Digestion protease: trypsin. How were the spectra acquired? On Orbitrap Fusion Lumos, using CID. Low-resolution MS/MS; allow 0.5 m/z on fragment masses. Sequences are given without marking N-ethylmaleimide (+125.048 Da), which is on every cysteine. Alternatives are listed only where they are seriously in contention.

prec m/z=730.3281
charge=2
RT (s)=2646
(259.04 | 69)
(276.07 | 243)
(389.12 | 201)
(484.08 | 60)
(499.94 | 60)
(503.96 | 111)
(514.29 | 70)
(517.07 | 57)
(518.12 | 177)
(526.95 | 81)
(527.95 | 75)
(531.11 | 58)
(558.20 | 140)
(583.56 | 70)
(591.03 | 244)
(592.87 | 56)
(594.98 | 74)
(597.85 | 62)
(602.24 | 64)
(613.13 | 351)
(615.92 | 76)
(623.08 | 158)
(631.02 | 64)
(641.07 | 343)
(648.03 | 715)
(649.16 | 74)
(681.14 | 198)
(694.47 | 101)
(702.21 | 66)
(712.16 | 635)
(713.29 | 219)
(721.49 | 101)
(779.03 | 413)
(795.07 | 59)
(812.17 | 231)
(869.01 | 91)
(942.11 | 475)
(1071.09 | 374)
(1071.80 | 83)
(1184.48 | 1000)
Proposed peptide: FQLEYMGSDNQK
Certainty: confident
Not ruled out: none found
Mods: none
Chemical formula: C63H94N16O22S
Precursor error: -2.2 ppm
Intensity explained: 63%
Bonds covered: 7 of 11
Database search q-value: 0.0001
Stretches of unproven order: F1-Q2, D9-K12
Ions assigned: 503.96 -> y4; 591.03 -> y5; 648.03 -> y6; 779.03 -> y7; 942.11 -> y8; 1071.09 -> y9; 1184.48 -> y10; 592.87 -> y10++; 276.07 -> b2; 518.12 -> b4; 681.14 -> b5; 812.17 -> b6; 869.01 -> b7; 631.02 -> y6-NH3; 583.56 -> y10-H2O++; 259.04 -> b2-NH3; 499.94 -> b4-H2O; 795.07 -> b6-NH3; 389.12 -> y3 or b3; 649.16 -> y6 isotope